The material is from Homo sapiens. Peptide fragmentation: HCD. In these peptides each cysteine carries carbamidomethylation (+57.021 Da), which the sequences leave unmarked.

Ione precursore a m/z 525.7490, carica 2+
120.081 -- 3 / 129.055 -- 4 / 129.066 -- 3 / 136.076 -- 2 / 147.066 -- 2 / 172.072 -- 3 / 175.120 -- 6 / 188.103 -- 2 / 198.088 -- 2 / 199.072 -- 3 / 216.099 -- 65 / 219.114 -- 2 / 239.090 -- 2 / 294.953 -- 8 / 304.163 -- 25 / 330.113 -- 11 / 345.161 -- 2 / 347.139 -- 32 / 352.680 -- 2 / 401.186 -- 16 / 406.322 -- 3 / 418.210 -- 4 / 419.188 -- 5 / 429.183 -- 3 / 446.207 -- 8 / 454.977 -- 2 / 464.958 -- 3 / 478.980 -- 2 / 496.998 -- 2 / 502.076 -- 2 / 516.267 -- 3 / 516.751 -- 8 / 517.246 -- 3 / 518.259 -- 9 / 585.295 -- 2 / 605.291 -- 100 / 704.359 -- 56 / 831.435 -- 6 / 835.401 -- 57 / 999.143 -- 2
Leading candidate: TNMVSVDER (confidence 99%)
Mods: none
Formula: C41H71N13O17S
Monoisotopic mass: 1049.4812 Da
Error: +2.2 ppm
Intensity explained: 83%
Bond coverage: 7 of 8
Taxon: Homo sapiens
Measured neutral mass: 1049.483 Da
Peak identities:
175.120: y1
188.103: a2
198.088: b2-18
199.072: b2-17
216.099: b2
304.163: y2
330.113: b3-17
345.161: internal NMV
347.139: b3
352.680: y6(2+)
418.210: a4
419.188: y3
429.183: b4-17
446.207: b4
518.259: y4
605.291: y5
704.359: y6
835.401: y7